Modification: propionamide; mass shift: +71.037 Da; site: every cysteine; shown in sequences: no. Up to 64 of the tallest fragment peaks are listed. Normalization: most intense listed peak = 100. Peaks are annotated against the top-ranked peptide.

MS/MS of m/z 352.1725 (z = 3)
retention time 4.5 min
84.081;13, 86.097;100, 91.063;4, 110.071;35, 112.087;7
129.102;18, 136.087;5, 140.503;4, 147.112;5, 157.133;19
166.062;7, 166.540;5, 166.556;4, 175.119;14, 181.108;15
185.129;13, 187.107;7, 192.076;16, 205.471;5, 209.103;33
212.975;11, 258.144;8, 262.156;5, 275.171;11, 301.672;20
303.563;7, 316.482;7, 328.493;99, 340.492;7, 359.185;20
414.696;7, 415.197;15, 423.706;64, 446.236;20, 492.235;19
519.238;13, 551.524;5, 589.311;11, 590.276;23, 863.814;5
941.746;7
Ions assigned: immonium H at 110.071 | immonium R-NH3 at 112.087 | y1 at 175.119 | a2 at 181.108 | b2 at 209.103 | y5++ at 301.672 | y8+++ at 328.493 | y6++ at 359.185 | y7-NH3++ at 415.197 | y7++ at 423.706 | y4 at 446.236 | y8++ at 492.235
Candidates, best first:
#1 AHEDRPSSR (confidence 99%)
Modifications: none; Precursor error: +0.5 ppm; Matched intensity: 51%; Bond coverage: 6 of 8; Species: Bos taurus; Observed mass: 1053.496 Da; Order taken from the database: P6-S8

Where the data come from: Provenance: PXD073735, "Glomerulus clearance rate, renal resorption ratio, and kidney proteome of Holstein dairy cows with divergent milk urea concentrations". The sample under study is from Bos taurus. Conditions of this sample: strain: German Holstein; material: kidney cortex and medulla; medium: total mixed ration, 15% crude protein. Proteolytic enzyme: trypsin. These spectra were measured on Q Exactive HF.